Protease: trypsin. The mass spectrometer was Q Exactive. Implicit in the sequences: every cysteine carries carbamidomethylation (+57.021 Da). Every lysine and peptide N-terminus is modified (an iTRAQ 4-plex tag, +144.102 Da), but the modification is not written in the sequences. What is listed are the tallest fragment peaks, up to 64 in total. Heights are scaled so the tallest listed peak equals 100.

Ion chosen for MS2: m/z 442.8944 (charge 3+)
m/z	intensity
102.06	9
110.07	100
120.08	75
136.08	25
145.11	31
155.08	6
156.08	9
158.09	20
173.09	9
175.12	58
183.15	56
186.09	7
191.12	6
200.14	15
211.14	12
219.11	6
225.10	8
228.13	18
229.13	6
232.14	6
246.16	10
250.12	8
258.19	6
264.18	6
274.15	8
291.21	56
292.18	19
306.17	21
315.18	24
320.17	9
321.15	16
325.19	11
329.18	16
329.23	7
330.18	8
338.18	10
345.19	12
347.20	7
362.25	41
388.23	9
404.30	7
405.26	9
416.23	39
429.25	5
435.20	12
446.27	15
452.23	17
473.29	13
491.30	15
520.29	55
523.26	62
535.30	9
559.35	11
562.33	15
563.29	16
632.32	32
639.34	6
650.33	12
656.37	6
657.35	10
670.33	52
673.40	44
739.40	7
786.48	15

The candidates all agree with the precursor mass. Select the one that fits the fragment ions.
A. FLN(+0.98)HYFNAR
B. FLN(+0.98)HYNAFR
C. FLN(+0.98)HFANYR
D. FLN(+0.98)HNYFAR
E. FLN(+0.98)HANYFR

Answer: C
b and y ions that find a matching peak: 8 for A, 7 for B, 10 for C, 8 for D and 7 for E.

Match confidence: almost certain
Ion assignments: 110.07 = H immonium, 120.08 = F immonium, 136.08 = Y immonium, 145.11 = intact tag, 158.09 = y1-NH3, 175.12 = y1, 186.09 = int. AN, 191.12 = int. FA-CO, 219.11 = int. FA, 264.18 = a1, 292.18 = b1, 320.17 = b4-H2O^2, 321.15 = y2-NH3, 329.18 = b4^2, 338.18 = y2, 405.26 = b2, 435.20 = y3-NH3, 452.23 = y3, 520.29 = b3, 523.26 = y4, 639.34 = b4-H2O, 657.35 = b4, 670.33 = y5